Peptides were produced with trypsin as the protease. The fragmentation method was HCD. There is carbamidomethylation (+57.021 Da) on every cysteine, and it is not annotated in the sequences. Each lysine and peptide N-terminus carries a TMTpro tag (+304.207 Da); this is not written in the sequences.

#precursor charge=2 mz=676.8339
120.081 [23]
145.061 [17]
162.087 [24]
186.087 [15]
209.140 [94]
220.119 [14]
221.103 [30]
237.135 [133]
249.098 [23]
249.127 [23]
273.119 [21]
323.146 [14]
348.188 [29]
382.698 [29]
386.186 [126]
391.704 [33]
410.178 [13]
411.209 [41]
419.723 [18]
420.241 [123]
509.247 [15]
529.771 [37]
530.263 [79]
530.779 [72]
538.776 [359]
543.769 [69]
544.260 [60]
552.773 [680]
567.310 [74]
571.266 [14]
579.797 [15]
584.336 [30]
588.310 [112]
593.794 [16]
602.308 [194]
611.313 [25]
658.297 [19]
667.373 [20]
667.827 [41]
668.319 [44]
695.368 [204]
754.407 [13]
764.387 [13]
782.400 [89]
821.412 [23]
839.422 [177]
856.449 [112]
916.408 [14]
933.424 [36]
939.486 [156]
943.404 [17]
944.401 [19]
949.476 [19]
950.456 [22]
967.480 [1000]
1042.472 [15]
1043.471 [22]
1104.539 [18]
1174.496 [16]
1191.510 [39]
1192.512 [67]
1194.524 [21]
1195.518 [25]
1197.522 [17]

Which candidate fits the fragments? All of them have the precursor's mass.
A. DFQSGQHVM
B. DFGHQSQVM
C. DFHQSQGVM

Select A (DFQSGQHVM).

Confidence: 0.99
Matched peaks:
ion	m/z
b6	967.48
b7++	552.77
b3	695.37
b8++	602.31
b5	839.42
a6	939.49
internal HV	237.14
y3	386.19
b1	420.24
internal HV-CO	209.14
b4	782.40
b2	567.31
b7-H2O++	543.77
b7-NH3++	544.26
prec-NH3++	668.32
prec-H2O++	667.83
y8	933.42
b5-H2O	821.41
imm F	120.08
y2	249.13
b6-NH3	950.46
internal QSG	273.12
a3	667.37
y6	658.30
b6-H2O	949.48
b7	1104.54
internal SG	145.06
b8-NH3++	593.79
internal GQ	186.09
internal GQH	323.15
y5	571.27
internal SGQH	410.18
b4-H2O	764.39
a4	754.41